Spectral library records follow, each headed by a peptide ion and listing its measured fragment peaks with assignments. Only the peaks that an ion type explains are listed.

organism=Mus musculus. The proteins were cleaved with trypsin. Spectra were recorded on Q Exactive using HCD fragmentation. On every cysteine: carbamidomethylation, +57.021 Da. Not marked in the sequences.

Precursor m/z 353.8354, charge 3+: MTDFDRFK
104.05 93 imm M
120.08 100 imm F
129.10 37 y1-18
130.09 28 y1-17
147.11 24 y1
189.09 42 internal-TD-28
199.07 15 internal-TD-18
205.10 17 a2
217.08 44 internal-TD
225.65 10 y3(2+)
233.10 4 b2
235.11 47 internal-DF-28
263.10 8 internal-DF
283.16 4 y4(2+)
294.18 10 y2
347.69 6 y5-18(2+)
356.69 83 y5(2+)
405.69 4 y6-17(2+)
414.21 52 y6(2+)
419.20 14 internal-FDR
432.27 4 y3-18
433.26 6 y3-17
450.28 38 y3
455.73 10 y7-18(2+)
464.73 30 y7(2+)
534.23 9 internal-DFDR
547.30 11 y4-18
548.29 13 y4-17
565.31 66 y4
694.36 11 y5-18
712.38 92 y5
809.40 4 y6-18
810.38 6 y6-17
827.40 37 y6
ID confidence: 0.99

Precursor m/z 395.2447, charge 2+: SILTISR
158.09 1 y1-17
173.13 100 a2
175.12 8 y1
187.14 3 internal-LT-28
201.12 20 b2
215.14 4 internal-LT
245.12 5 y2-17
262.15 4 y2
286.18 1 y5-18(2+)
358.21 2 y3-17
375.23 9 y3
458.27 1 y4-18
476.28 28 y4
571.36 7 y5-18
589.37 60 y5
ID confidence: 0.99

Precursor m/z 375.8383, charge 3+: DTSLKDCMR
158.09 14 y1-17
175.12 100 y1
189.09 61 a2
217.08 12 b2
346.65 18 y5-17(2+)
355.16 54 y5(2+)
411.70 16 y6(2+)
455.22 40 y7(2+)
466.19 23 y3
581.22 70 y4
709.31 40 y5
ID confidence: 0.99

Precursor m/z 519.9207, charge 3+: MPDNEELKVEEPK
102.06 10 imm E
104.05 65 imm M
129.10 90 y1-18
130.09 17 y1-17
147.11 34 y1
226.15 21 y2-18
244.17 100 y2
355.20 11 y3-18
456.17 10 internal-PDNE
502.25 10 y4
601.32 24 y5
607.82 14 y10(2+)
665.33 23 y11(2+)
713.86 39 y12(2+)
714.36 40 y12(2+) 13C
729.41 11 y6
ID confidence: 0.99

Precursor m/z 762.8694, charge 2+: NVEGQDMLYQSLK
101.07 2 imm Q
102.06 4 imm E
129.10 7 y1-18
130.09 4 y1-17
136.08 3 imm Y
147.11 9 y1
186.09 4 internal-GQ
186.12 100 a2
197.09 5 b2-17
201.12 3 internal-SL
214.12 32 b2
229.12 3 internal-VE
260.20 4 y2
292.13 3 internal-YQ
301.11 2 internal-GQD
325.15 2 b3-18
326.13 3 b3-17
343.16 13 b3
347.23 11 y3
360.16 2 internal-DML
379.16 2 internal-YQS
457.28 3 y4-18
458.26 4 y4-17
475.29 12 y4
523.22 2 internal-DMLY
638.35 19 y5
751.43 10 y6
882.47 9 y7
997.50 14 y8
1108.53 2 y9-17
1125.55 3 y9
1182.58 23 y10
1311.63 22 y11
ID confidence: 0.99